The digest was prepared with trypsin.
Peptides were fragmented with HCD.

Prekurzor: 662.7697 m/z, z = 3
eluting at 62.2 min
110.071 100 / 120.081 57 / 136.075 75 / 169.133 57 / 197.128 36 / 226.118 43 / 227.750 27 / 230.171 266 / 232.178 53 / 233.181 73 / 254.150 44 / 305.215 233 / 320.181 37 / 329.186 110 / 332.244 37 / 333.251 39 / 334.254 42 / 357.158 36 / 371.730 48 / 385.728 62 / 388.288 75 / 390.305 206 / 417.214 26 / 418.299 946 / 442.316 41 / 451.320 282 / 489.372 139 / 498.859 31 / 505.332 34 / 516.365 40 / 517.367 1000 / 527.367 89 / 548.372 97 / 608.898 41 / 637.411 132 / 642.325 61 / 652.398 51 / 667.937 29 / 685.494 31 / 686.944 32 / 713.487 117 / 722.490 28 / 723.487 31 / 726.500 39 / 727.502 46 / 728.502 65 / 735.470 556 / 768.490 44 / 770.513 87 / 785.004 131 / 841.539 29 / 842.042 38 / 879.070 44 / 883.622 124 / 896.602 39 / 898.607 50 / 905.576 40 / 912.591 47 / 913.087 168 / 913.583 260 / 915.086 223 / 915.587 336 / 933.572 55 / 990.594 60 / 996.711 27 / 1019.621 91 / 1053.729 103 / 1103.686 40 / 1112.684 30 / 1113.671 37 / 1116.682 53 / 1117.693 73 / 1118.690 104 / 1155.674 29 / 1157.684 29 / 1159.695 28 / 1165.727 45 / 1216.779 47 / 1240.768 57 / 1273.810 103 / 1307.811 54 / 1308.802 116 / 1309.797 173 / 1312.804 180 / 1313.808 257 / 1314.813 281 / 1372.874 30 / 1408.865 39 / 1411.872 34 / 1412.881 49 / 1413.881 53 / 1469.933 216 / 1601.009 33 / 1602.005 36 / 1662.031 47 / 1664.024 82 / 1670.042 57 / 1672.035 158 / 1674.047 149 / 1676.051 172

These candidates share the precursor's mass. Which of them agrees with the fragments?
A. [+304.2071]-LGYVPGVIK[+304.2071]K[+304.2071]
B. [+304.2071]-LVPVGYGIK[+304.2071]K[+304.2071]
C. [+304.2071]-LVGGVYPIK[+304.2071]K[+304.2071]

Answer: B

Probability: 0.99
Explained peaks: 451.320 y1, 883.622 y2, 442.316 y2++, 996.711 y3, 498.859 y3++, 1053.729 y4, 527.367 y4++, 608.898 y5++, 1273.810 y6, 637.411 y6++, 1372.874 y7, 686.944 y7++, 1469.933 y8, 735.470 y8++, 785.004 y9++, 418.299 b1, 517.367 b2, 713.487 b4, 770.513 b5, 933.572 b6, 990.594 b7, 1103.686 b8, 768.490 b9++, 390.305 a1, 489.372 a2, 685.494 a4, 905.576 a6, 169.133 internal VP-CO, 197.128 internal VP, 254.150 internal PVG, 417.214 internal PVGY, 136.075 imm. Y, 305.215 whole tag